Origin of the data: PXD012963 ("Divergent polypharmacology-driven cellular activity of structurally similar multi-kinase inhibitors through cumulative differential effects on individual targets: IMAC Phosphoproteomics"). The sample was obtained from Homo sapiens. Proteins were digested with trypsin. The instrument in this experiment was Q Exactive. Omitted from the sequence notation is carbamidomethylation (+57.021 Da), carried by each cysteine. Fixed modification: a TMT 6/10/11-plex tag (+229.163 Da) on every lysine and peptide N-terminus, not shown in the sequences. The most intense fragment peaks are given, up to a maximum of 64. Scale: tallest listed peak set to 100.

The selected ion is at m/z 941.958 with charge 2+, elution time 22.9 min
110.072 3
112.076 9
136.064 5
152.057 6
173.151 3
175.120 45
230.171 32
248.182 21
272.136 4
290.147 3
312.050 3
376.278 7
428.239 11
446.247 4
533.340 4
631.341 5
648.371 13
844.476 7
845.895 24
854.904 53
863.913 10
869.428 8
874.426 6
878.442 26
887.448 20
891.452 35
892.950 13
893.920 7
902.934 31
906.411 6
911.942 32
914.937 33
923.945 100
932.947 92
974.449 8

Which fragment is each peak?
y1 at 175.120 | y2 at 290.147 | y3 at 446.247 | b2 at 533.340 | b3 at 648.371 | b5 at 891.452 | b12++ at 854.904 | y2-H2O at 272.136 | y3-H2O at 428.239 | y8-H2O at 974.449 | b3-NH3 at 631.341 | b5-NH3 at 874.426 | b12-H2O++ at 845.895 | p-H2O++ at 932.947 | intact tag at 230.171

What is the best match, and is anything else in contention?
FRDQDLASCDRDR
Confidence: 0.99

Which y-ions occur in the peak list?
y1, y2 and y3.